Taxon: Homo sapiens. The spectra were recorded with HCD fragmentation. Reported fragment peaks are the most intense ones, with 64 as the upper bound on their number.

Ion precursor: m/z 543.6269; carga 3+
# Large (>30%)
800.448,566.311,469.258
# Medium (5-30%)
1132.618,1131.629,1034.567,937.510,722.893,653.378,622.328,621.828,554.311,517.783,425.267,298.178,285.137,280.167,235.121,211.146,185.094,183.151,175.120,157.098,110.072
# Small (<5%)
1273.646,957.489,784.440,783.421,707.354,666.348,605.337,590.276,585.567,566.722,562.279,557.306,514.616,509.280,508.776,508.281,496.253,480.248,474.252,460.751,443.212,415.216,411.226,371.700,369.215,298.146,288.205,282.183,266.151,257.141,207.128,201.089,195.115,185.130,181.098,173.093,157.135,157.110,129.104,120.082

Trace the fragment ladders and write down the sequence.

Precursor at m/z 543.6269 and 3+, hence neutral mass 1627.859 Da.

Beginning at water plus a proton (19.018), read the y ions from the C-terminus:
y1 175.120: +156.102 = R
y2 288.205: +113.085 = L/I
y3 425.267: +137.062 = H
y4 554.311: +129.044 = E
y5 653.378: +99.067 = V
y6 800.448: +147.070 = F
y7 937.510: +137.062 = H
y8 1034.567: +97.057 = P
From: last y ion; to: whole peptide (MH+); difference: 594.30 = residues left unassigned

The b-ion series, read from the N-terminus, with a start of 1.007 (one proton):
b2 185.094: +184.087 = tentatively P + S, order unknown
b3 298.178: +113.084 = L/I
b4 369.215: +71.037 = A

Across the two ladders, b 369.215 to the complement of y 1034.567: 226.09 = tentatively E + P, order unknown

Reading, N- to C-terminus: {184.087}LA{226.09}PHFVEHLR (unresolved stretches are given as masses). Leu and Ile weigh the same, so both are written L.

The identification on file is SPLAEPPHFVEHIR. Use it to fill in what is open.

184.087: SP, 184.085 by calculation
226.09: EP, 226.095 by calculation
Whole peptide: calculated 1627.847 Da, measured 1627.859.

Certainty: 99%
Peak annotations: y1 at 175.120; y2 at 288.205; y3 at 425.267; y4 at 554.311; y5 at 653.378; y6 at 800.448; y7 at 937.510; y7++ at 469.258; y8 at 1034.567; y8++ at 517.783; y9++ at 566.311; y11++ at 666.348; y12++ at 722.893; y13+++ at 514.616; b2 at 185.094; b3 at 298.178; b4 at 369.215; b8++ at 415.216; y1-H2O at 157.110; y6-NH3 at 783.421; y8-H2O++ at 508.776; y9-H2O++ at 557.306; y10-H2O++ at 621.828; b3-H2O at 280.167; b5-H2O at 480.248; a2 at 157.098; internal LA-CO at 157.135; internal AE-CO at 173.093; internal PL-CO at 183.151; internal LA at 185.130; internal PP at 195.115; internal AE at 201.089; internal PH-CO at 207.128; internal PL at 211.146; internal PH at 235.121; internal HF-CO at 257.141; internal PLA at 282.183; internal HF at 285.137; internal PLAE at 411.226; internal PLAEP at 508.281; internal PLAEPP at 605.337; internal PPHFVE at 707.354; imm H at 110.072; imm F at 120.082; y10-H2O++ isotope at 622.328